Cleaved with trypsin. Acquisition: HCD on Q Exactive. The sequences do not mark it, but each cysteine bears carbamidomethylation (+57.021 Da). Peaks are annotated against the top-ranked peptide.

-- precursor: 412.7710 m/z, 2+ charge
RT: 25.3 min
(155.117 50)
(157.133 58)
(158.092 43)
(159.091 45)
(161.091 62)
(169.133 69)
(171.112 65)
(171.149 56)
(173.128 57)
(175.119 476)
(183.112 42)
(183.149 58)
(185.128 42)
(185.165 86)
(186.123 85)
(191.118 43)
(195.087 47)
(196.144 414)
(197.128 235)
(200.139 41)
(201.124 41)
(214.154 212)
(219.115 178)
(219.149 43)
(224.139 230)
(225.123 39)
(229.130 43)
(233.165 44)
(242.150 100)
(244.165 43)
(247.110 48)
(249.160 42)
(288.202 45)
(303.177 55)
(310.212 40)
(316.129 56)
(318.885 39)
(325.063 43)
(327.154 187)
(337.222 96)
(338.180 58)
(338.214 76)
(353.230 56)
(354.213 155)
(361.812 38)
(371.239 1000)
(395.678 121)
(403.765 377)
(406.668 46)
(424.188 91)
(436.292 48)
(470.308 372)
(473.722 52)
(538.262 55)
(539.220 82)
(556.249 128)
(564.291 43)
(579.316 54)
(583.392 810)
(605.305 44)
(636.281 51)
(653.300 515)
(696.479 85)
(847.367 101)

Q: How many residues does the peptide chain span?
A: It contains 7 residues.

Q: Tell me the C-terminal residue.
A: That is arginine (R).

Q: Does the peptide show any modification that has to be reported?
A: No reportable modification.

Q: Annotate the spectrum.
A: y1 (175.119), y3 (371.239), y4 (470.308), y5 (583.392), y6 (696.479), b2 (242.150), y1-NH3 (158.092), y3-H2O (353.230), y3-NH3 (354.213), b2-H2O (224.139), b2-NH3 (225.123), b3-H2O (337.222), b4-H2O (436.292), a2 (214.154), precursor-H2O 2+ (403.765), int. VP-CO (169.133), int. VP (197.128), int. LVP (310.212)

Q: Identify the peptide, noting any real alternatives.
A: QLLVPVR (prob. 99%)

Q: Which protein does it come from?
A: Uncharacterized protein LOC107828060 isoform X1 (LOC107828060, A0AC58RT29, Nicotiana tabacum), residues 453 to 459.